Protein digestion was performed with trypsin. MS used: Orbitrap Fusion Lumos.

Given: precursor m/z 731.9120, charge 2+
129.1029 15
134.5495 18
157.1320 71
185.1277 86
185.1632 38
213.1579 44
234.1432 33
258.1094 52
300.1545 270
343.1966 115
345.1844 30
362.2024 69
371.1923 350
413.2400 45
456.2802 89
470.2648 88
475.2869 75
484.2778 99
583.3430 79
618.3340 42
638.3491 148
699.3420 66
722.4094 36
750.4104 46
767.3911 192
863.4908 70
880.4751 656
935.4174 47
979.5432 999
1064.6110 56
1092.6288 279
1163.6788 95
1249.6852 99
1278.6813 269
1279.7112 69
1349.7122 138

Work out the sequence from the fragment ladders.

Converting the precursor at m/z 731.9120 (2+) to neutral mass gives 1461.809 Da.

y series read C-terminus first; origin at water plus a proton (19.018):
y2 234.1432: +215.1254 = a gap that could be K + S
y3 362.2024: +128.0592 = Q
y4 475.2869: +113.0845 = L/I
y5 638.3491: +163.0622 = Y
y6 767.3911: +129.0420 = E
y7 880.4751: +113.0840 = L/I
y8 979.5432: +99.0681 = V
y9 1092.6288: +113.0856 = L/I
y11 1278.6813: +186.0525 = a gap that could be A + D, or E + G
Intact peptide (MH+) less the final y ion: 184.14 = a gap that could be A + L/I

b-ion ladder, read starting at the N-terminus, from a single proton (1.007):
b2 185.1277: +184.1204 = a gap that could be A + L/I
b3 300.1545: +115.0268 = D
b4 371.1923: +71.0378 = A
b5 484.2778: +113.0855 = L/I
b6 583.3430: +99.0652 = V

Partial sequence: <184.1204>DALVLEYLQ<215.1254>. L = Leu or Ile.

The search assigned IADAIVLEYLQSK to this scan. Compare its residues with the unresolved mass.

- IA: calculated 184.121, observed 184.1204
- SK: calculated 215.127, observed 215.1254
Whole peptide: calculated 1461.808 Da, measured 1461.809.

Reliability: 99%
Peaks accounted for:
234.1432: y2
362.2024: y3
475.2869: y4
638.3491: y5
767.3911: y6
880.4751: y7
979.5432: y8
1092.6288: y9
1278.6813: y11
185.1277: b2
300.1545: b3
371.1923: b4
484.2778: b5
583.3430: b6
129.1029: y1-H2O
157.1320: a2
343.1966: a4
456.2802: a5
185.1632: int. IV-CO
213.1579: int. IV
258.1094: int. ADA